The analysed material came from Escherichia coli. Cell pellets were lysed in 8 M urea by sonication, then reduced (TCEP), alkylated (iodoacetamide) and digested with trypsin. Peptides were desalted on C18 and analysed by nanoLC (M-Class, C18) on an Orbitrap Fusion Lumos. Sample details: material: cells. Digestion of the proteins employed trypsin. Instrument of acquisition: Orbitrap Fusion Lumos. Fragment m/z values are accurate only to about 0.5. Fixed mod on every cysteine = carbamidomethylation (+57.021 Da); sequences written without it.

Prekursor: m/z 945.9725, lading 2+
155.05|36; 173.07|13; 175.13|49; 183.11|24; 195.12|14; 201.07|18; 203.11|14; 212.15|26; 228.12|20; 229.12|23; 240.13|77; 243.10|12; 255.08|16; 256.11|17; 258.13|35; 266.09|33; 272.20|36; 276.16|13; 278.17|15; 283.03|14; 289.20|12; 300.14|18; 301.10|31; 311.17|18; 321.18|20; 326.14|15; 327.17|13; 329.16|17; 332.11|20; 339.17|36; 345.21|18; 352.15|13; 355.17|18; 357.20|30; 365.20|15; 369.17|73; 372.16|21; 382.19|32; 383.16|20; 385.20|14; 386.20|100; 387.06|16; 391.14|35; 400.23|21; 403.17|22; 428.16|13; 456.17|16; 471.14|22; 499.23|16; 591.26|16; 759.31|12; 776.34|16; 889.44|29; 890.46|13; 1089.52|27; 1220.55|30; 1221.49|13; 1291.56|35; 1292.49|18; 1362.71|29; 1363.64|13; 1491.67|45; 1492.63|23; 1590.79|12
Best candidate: [Carbamyl]-EKVEAAMAELNYIPNR (0.60) or none of these (0.40)
Measured neutral mass: 1889.930 Da
Fragment annotation:
m/z 173.07: b1
m/z 175.13: y1
m/z 283.03: b2-H2O
m/z 289.20: y2
m/z 301.10: b2
m/z 369.17: y3-NH3
m/z 372.16: a3
m/z 382.19: b3-H2O
m/z 386.20: y3
m/z 387.06: y3 isotope
m/z 400.23: b3
m/z 499.23: y4
m/z 759.31: y6-NH3
m/z 776.34: y6
m/z 889.44: y7
m/z 890.46: y7 isotope
m/z 1089.52: y9
m/z 1220.55: y10
m/z 1221.49: y10 isotope
m/z 1291.56: y11
m/z 1292.49: y11 isotope
m/z 1362.71: y12
m/z 1363.64: y12 isotope
m/z 1491.67: y13
m/z 1492.63: y13 isotope
m/z 1590.79: y14